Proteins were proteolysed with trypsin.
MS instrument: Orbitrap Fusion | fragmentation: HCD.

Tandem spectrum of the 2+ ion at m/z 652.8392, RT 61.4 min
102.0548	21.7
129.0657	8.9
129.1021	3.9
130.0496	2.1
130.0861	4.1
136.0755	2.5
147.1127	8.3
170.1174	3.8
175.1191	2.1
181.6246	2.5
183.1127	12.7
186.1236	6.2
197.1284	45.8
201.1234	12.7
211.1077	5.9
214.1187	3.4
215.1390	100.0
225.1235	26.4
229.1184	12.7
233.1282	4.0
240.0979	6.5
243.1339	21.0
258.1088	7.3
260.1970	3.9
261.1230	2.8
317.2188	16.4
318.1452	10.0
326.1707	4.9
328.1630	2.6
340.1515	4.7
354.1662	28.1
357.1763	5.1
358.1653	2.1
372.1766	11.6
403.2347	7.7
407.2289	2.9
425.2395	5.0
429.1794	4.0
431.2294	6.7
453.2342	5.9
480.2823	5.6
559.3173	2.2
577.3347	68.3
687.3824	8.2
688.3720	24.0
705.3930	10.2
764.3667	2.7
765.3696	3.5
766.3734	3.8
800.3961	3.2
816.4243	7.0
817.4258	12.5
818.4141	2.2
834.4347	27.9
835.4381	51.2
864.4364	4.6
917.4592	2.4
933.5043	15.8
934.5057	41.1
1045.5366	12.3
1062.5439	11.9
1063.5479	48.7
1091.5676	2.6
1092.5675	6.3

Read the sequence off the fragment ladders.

The precursor sits at m/z 652.8392 with charge 2+, so the neutral mass is 1303.664 Da.

y ions, from the C-terminus, starting at water plus a proton (19.018):
y1 147.1127: +128.0949 = K
y2 260.1970: +113.0843 = L/I
y3 317.2188: +57.0218 = G
y4 480.2823: +163.0635 = Y
y5 577.3347: +97.0524 = P
y6 705.3930: +128.0583 = Q
y7 834.4347: +129.0417 = E
y8 933.5043: +99.0696 = V
y9 1062.5439: +129.0396 = E
From: last y ion; to: whole peptide (MH+); difference: 242.13 = perhaps E + L/I, or K + N (order unknown)

Series: b; read from: N-terminus; start: a proton (1.007):
b2 243.1339: +242.1266 = perhaps E + L/I, or K + N (order unknown)
b3 372.1766: +129.0427 = E

What the steps support is [gap 242.1266]EVEQPYGLK; they leave the rest open. I and L are not distinguished.

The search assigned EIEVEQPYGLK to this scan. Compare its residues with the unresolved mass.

242.1266 = EI (calculated 242.127)
Peptide mass: 1303.666 Da (calculated).

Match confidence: 0.99
Assignments: 102.05 -> a1 | 129.10 -> y1-H2O | 130.09 -> y1-NH3 | 136.08 -> imm(Y) | 147.11 -> y1 | 201.12 -> internal EV-CO | 211.11 -> internal EV-H2O | 215.14 -> a2 | 225.12 -> b2-H2O | 229.12 -> internal EV | 233.13 -> internal PY-CO | 240.10 -> internal EQ-H2O | 243.13 -> b2 | 258.11 -> internal EQ | 260.20 -> y2 | 261.12 -> internal PY | 317.22 -> y3 | 318.15 -> internal PYG | 354.17 -> b3-H2O | 357.18 -> internal VEQ | 372.18 -> b3 | 431.23 -> internal PYGL | 453.23 -> b4-H2O | 480.28 -> y4 | 577.33 -> y5 | 688.37 -> y6-NH3 | 705.39 -> y6 | 816.42 -> y7-H2O | 834.43 -> y7 | 933.50 -> y8 | 1062.54 -> y9